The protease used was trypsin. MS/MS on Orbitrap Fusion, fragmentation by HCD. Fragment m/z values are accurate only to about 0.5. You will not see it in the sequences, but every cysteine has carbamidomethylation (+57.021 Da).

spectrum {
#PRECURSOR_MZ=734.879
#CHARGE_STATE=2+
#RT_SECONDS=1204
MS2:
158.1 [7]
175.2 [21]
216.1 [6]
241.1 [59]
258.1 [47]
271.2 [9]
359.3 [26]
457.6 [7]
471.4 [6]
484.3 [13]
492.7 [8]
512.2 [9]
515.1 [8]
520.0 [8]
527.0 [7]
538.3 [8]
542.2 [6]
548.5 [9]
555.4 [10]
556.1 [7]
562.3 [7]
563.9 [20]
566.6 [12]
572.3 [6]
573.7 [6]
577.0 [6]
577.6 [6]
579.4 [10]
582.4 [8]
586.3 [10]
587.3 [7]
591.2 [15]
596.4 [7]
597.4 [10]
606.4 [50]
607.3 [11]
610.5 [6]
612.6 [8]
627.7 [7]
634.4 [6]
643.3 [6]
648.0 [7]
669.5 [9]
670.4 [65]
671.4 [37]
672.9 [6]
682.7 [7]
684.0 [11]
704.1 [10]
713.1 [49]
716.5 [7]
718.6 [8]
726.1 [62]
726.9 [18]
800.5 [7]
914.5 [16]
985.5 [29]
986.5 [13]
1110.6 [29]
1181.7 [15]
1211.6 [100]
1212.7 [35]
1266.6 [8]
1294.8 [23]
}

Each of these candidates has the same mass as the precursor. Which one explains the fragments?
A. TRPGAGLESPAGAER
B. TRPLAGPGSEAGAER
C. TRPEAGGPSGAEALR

C.

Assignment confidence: 99%
Identified fragments: 158.1 = y1-17, 175.2 = y1, 241.1 = b2-17, 258.1 = b2, 271.2 = y2-17, 359.3 = y3, 471.4 = y4-17, 484.3 = b4, 538.3 = b5-17, 555.4 = b5, 591.2 = b13^2, 597.4 = y13-18^2, 606.4 = y13^2, 648.0 = b14^2, 669.5 = b7, 726.1 = prec-18^2, 800.5 = y8, 914.5 = y10, 985.5 = y11, 986.5 = y11 M+1, 1110.6 = b12, 1181.7 = b13, 1211.6 = y13, 1212.7 = y13 M+1, 1266.6 = a14, 1294.8 = b14